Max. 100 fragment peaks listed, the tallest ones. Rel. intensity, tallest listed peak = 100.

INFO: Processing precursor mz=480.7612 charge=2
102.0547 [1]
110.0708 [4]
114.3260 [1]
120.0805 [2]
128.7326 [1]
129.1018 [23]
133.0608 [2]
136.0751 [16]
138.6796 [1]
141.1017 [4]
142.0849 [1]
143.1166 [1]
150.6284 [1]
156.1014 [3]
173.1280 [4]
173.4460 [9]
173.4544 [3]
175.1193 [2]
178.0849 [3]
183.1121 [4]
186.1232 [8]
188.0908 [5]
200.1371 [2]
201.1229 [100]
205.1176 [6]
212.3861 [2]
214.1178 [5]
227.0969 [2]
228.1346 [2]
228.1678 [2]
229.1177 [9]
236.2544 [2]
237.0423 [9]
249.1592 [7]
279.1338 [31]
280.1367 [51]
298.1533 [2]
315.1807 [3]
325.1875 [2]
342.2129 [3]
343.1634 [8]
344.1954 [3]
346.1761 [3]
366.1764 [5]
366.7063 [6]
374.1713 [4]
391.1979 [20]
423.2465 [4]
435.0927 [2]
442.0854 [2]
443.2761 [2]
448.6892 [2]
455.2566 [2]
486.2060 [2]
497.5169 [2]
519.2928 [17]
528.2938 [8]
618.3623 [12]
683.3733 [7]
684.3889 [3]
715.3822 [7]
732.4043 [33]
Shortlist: no reliable match

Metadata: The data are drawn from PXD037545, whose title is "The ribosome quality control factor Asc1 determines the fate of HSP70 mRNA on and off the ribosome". Sample: Saccharomyces cerevisiae. Conditions of this sample: strain: BY4741; material: cell lysate; genotype: Asc1-3xFLAG tagged; treatment: heat shock 42°C; time: 1 h; medium: YPD; extract: anti-FLAG immunoprecipitation. The protease used was trypsin. Acquisition instrument: Orbitrap Fusion.